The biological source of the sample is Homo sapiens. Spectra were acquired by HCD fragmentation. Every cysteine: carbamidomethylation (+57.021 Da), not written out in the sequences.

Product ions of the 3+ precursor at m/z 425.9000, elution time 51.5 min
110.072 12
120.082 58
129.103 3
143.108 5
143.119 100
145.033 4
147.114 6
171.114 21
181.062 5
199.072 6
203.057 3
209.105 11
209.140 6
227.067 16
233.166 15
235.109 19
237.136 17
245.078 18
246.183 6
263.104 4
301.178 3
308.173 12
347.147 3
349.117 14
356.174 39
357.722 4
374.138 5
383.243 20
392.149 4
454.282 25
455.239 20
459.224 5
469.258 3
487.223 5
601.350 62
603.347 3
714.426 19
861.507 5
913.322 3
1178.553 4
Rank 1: GLEDFIFAHVK [high]
PTMs: none
Formula: C61H90N14O16
Mass error: +9.6 ppm
Bond coverage: 8 of 10
Neutral mass: 1274.678 Da
Fragment matches:
| m/z | ion |
|---|---|
| 147.114 | y1 +K |
| 246.183 | y2 +V |
| 383.243 | y3 +H |
| 454.282 | y4 +A |
| 601.350 | y5 +F |
| 301.178 | y5++ |
| 357.722 | y6++ +I |
| 861.507 | y7 +F |
| 171.114 | b2 +GL |
| 129.103 | y1-H2O |
| 143.119 | a2 |
| 209.105 | int(AH) |
| 209.140 | int(HV-CO) |
| 227.067 | int(ED-H2O) |
| 235.109 | int(DF-CO) |
| 237.136 | int(HV) |
| 245.078 | int(ED) |
| 263.104 | int(DF) |
| 308.173 | int(AHV) |
| 356.174 | int(FAH) |
| 374.138 | int(EDF-H2O) |
| 392.149 | int(EDF) |
| 469.258 | int(IFAH) |
| 110.072 | immonium H |
| 120.082 | immonium F |